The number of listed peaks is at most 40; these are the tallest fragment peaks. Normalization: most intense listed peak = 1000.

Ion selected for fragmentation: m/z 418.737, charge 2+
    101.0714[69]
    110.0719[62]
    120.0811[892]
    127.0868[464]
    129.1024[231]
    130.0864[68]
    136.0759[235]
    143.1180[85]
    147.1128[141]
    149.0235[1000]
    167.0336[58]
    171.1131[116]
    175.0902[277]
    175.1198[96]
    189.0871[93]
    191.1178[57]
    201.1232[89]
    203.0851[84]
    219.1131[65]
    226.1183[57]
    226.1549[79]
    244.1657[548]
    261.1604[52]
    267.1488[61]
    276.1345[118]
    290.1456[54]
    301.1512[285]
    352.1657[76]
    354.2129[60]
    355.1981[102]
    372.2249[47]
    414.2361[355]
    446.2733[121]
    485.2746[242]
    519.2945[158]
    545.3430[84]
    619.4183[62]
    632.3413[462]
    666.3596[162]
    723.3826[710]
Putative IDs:
1. LGFFQPK, 99%
Calculated mass: 835.4592 Da | Share of listed intensity explained: 44% | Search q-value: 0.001 | Species: Trypanosoma brucei | Observed mass: 835.459 Da | Residues whose order the peaks leave open: none
What each peak is:
m/z 101.0714: imm Q
m/z 120.0811: imm F
m/z 129.1024: y1-H2O
m/z 130.0864: y1-NH3
m/z 143.1180: a2
m/z 147.1128: y1
m/z 171.1131: b2
m/z 226.1549: y2-H2O
m/z 244.1657: y2
m/z 352.1657: int GFF
m/z 354.2129: y3-H2O
m/z 355.1981: y3-NH3
m/z 372.2249: y3
m/z 519.2945: y4
m/z 666.3596: y5
m/z 723.3826: y6

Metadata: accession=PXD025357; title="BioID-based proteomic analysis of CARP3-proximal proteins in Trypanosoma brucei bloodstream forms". The sample was taken from Trypanosoma brucei. Digest: trypsin. Analysis was carried out on Q Exactive. Peaks come from MaxQuant's processed lists, in which most multiply charged fragments are given as 1+.